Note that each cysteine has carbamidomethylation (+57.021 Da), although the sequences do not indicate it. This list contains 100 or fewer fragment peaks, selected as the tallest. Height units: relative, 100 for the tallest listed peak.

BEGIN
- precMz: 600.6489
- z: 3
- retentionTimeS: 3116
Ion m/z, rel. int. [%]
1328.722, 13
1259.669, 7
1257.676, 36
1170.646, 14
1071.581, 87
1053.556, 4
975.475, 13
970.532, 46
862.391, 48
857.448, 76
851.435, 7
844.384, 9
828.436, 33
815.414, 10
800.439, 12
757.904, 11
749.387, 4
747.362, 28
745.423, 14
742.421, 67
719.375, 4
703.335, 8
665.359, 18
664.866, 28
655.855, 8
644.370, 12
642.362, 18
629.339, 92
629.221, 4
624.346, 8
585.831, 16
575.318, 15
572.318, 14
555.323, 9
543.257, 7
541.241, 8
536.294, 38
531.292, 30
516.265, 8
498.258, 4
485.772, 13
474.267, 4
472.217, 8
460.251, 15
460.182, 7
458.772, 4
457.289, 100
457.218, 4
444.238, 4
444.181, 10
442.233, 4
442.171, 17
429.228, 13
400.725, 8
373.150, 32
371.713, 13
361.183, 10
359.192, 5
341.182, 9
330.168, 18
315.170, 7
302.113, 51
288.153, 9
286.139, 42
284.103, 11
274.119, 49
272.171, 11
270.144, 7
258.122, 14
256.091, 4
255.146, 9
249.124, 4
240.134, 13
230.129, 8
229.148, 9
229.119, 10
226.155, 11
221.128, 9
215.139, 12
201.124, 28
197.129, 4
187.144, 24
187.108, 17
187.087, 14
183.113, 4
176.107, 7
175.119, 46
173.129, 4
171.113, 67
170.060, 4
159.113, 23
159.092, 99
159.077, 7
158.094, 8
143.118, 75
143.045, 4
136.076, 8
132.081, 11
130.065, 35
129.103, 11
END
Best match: VADWASVTLDLGDGPKR (confidence 0.99)
Formula: C79H126N22O26; Theoretical neutral mass: 1798.9214 Da; Intensity explained: 71%; Cleavages seen: 13 of 16; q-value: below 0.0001; Taxon: Frankia alni; Neutral mass: 1798.925 Da
Fragment matches:
- y4, 457.289
- immonium W, 159.092
- y6, 629.339
- y10, 1071.581
- y8, 857.448
- a2, 143.118
- b2, 171.113
- y7, 742.421
- int DW, 302.113
- int DW-CO, 274.119
- y9, 970.532
- y1, 175.119
- b3, 286.139
- y10²⁺, 536.294
- y12, 1257.676
- int ADW, 373.150
- y13²⁺, 664.866
- int VT, 201.124
- int TL-CO, 187.144
- int SV-CO, 159.113
- int TLD, 330.168
- int SV, 187.108
- y11²⁺, 585.831
- int WA, 258.122
- y5, 572.318
- y11, 1170.646
- y9²⁺, 485.772
- y7²⁺, 371.713
- y13, 1328.722
- y8²⁺, 429.228
- int TL, 215.139
- int PK, 226.155
- y14²⁺, 757.904
- int LD, 229.119
- y15²⁺, 815.414
- int SVT, 288.153
- y4²⁺, 229.148
- y13-H2O²⁺, 655.855
- b4, 472.217
- int WA-CO, 230.129
- y1-NH3, 158.094
- int AS, 159.077
- b5, 543.257
- int SVT-H2O, 270.144
- y6²⁺, 315.170
- int DWAS, 460.182
- int ASVT, 359.192
- int VT-H2O, 183.113
- int VT-CO, 173.129
- y14-NH3²⁺, 749.387
- int TL-H2O, 197.129
Looks chimeric with: GREVLSWLDGDTIGER (3+, m/z 601.64): y3 361.183, y4 474.267, b5 555.323, y5 575.318, b6 642.362, y7 747.362, b7 828.436, y8 862.391, y9 975.475

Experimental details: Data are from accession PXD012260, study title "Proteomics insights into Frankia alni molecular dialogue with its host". Species: Frankia alni ACN14a. Recorded for this sample: strain: ACN14a. The protease here was trypsin. Instrument of acquisition: Q Exactive.